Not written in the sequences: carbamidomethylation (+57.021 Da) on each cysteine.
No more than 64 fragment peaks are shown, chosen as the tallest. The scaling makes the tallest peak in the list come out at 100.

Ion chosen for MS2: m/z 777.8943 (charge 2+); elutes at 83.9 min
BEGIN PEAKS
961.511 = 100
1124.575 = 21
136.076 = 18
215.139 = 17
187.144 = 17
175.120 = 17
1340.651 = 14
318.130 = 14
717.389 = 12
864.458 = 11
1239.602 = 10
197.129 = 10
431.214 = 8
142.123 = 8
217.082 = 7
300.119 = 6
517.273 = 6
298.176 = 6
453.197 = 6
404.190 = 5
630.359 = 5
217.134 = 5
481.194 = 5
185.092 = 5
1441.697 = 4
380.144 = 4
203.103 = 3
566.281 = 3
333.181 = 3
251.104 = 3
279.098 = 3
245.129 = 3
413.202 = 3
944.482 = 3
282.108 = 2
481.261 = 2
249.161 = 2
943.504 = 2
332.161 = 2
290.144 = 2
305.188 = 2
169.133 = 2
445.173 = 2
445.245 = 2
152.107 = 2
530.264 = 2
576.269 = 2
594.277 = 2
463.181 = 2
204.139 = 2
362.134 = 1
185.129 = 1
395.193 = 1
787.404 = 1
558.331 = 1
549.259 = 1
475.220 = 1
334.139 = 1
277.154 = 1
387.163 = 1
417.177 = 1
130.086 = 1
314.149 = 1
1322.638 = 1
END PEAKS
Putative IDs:
1. ITTDYPFSLINDR	secure, 99%
Formula: C70H107N17O23
Theoretical neutral mass: 1553.7726 Da
Backbone bonds with an ion: 12 of 12
Precursor neutral mass: 1553.774 Da
Order not fixed by the main ion series: none
Labelled peaks:
961.511,y8+
1124.575,y9+
136.076,immonium Y
215.139,b2+
187.144,a2+
175.120,y1+
1340.651,y11+
318.130,TTD internal
717.389,y6+
864.458,y7+
1239.602,y10+
197.129,b2-H2O+
431.214,b4+
217.082,TD internal
300.119,TTD-H2O internal
517.273,y4+
298.176,b3-H2O+
404.190,y3+
630.359,y5+
217.134,PF-CO internal
481.194,TTDY internal
185.092,TT-H2O internal
1441.697,y12+
380.144,TDY internal
203.103,TT internal
566.281,a5+
251.104,DY-CO internal
279.098,DY internal
245.129,PF internal
413.202,b4-H2O+
944.482,y8-NH3+
481.261,y8++
943.504,y8-H2O+
332.161,PFS internal
290.144,y2+
445.245,PFSL internal
576.269,b5-H2O+
594.277,b5+
362.134,TDY-H2O internal
558.331,PFSLI internal
387.163,y3-NH3+
314.149,PFS-H2O internal
1322.638,y11-H2O+

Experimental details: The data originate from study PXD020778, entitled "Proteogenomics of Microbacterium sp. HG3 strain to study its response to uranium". Species sampled: Microbacterium sp. Conditions of this sample: strain: HG3. Peptides were generated by digestion with trypsin. Measurements were performed with Q Exactive HF as the instrument.